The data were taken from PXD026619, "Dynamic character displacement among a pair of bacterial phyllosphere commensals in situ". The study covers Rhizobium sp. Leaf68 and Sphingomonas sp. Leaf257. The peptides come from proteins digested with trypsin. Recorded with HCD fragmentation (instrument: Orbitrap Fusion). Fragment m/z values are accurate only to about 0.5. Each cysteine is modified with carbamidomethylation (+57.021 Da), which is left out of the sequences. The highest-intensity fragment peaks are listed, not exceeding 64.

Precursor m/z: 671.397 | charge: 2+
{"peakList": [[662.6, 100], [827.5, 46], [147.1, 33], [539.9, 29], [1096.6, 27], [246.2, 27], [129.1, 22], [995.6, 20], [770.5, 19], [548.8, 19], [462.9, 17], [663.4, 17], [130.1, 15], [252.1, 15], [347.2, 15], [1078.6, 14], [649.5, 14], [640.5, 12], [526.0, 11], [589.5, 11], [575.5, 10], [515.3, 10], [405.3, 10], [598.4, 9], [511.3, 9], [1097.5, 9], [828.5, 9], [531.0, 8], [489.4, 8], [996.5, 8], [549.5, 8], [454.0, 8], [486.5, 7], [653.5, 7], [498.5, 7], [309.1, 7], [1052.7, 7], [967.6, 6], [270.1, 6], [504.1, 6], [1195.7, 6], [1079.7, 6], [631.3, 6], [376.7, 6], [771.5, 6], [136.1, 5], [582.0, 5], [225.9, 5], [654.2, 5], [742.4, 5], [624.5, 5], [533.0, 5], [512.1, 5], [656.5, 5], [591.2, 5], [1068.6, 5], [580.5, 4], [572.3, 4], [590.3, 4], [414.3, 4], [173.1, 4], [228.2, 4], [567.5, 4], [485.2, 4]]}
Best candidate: RLQLSATGPATVK
Estimated probability: 99%
PTMs: none
Theoretical neutral mass: 1340.7776 Da
Cleavages seen: 9 of 12
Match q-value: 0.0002
Protein match: DNA-directed RNA polymerase subunit alpha (rpoA, A0ABU5LQ60)
Protein positions: 103-115
Order taken from the database: R1-L2, Q3-L4, A6-T7
Ion assignments: 662.6 parent-H2O++, 827.5 b8, 147.1 y1, 1096.6 b11, 246.2 y2, 129.1 a1 or y1-H2O, 995.6 b10, 770.5 b7, 548.8 b11++, 462.9 b9++, 252.1 b2-H2O, 347.2 y3, 1078.6 b11-H2O, 515.3 y5, 598.4 b5, 511.3 b4, 1097.5 b11 isotope, 828.5 b8 isotope, 996.5 b10 isotope, 967.6 a10, 270.1 b2, 1195.7 b12, 771.5 b7 isotope, 742.4 a7, 580.5 b5-H2O, 572.3 y6, 414.3 b8++, 228.2 y2-H2O